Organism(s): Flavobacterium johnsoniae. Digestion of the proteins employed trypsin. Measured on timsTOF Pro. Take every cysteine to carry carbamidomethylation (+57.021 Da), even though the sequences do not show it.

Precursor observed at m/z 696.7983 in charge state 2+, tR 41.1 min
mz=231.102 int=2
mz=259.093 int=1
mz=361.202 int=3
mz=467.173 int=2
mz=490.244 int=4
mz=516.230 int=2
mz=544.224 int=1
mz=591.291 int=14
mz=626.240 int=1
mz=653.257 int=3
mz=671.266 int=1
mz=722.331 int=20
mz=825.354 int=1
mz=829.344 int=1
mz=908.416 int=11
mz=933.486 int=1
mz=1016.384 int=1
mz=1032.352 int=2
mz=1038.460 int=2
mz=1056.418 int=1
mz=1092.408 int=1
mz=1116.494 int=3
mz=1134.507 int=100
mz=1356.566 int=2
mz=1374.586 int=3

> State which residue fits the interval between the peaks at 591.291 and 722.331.
Gap: 131.040 | Match: methionine (M) | Residue mass: 131.040

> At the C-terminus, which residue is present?
R = arginine.

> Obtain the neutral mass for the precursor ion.
With 1.00728 as the proton mass, (m/z − 1.00728) × 2 = 1391.582 Da.

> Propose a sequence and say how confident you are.
1) EEPEWMTEWR - 0.99

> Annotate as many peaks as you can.
1134.507	y8
722.331	y5
591.291	y4
908.416	y6
490.244	y3
1116.494	y8-H2O
361.202	y2
653.257	b5-H2O
467.173	b4-H2O
231.102	a2
671.266	b5
544.224	int. PEWM
259.093	b2